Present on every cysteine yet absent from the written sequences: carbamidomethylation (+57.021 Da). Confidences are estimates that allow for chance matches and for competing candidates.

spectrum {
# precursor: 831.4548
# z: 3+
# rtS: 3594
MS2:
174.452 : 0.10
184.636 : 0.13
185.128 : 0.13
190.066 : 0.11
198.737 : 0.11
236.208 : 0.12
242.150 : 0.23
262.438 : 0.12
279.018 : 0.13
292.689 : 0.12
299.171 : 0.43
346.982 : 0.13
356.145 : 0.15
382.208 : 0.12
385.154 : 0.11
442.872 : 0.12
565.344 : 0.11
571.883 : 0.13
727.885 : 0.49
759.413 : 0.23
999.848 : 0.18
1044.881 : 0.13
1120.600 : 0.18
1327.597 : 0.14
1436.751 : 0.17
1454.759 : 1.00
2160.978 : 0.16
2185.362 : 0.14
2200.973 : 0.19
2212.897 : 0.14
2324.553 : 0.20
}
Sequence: AAVNQLLEKASSIYSQKMLLER
ID confidence: 60%
Other contenders: -
Identified fragments:
mz,ion
1454.759,y12
727.885,y12++
242.150,b3
1436.751,y12-H2O

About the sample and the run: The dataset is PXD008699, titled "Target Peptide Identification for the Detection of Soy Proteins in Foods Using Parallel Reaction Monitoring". The analysed material came from Glycine max. Sample details: material: seed (soy ingredient); extract: Tris-HCl urea DTT PVPP buffer, tryptic digest. Digestion protease: trypsin. Recorded with HCD fragmentation (instrument: Q Exactive).